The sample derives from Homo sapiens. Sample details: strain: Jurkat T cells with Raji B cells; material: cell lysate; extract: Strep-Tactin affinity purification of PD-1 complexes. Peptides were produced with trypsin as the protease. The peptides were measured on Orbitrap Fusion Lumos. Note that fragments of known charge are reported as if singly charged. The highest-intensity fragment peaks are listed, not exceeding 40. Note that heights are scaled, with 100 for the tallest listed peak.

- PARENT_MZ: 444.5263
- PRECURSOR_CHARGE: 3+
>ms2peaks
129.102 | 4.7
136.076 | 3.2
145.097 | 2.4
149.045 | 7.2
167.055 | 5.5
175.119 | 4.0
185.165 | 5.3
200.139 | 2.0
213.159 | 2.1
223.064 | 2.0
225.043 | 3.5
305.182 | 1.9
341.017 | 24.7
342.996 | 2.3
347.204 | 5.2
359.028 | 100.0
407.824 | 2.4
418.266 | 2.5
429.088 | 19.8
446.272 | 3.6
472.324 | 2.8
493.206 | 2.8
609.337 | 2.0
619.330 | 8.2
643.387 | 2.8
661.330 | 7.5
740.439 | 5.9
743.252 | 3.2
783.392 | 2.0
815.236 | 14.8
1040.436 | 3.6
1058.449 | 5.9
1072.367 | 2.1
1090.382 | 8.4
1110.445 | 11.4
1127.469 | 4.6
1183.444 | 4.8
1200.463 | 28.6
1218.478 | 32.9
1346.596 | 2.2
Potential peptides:
* IC[Carbamidomethyl]C[Carbamidomethyl]DLDVLASK + a calcium ion in place of two protons (+37.947 Da) (site open), probability 90%
Source protein: Propionyl-CoA carboxylase beta chain, mitochondrial (PCCB, P05166) | Location: 515-525 | Neutral mass: 1330.557 Da
Fragment ions:
129.10: y1-H2O+
305.18: y3+
418.27: y4+
783.39: y7+
815.24: b6+
1040.44: y9-H2O+
1058.45: y9+
1200.46: y10-H2O+
1218.48: y10+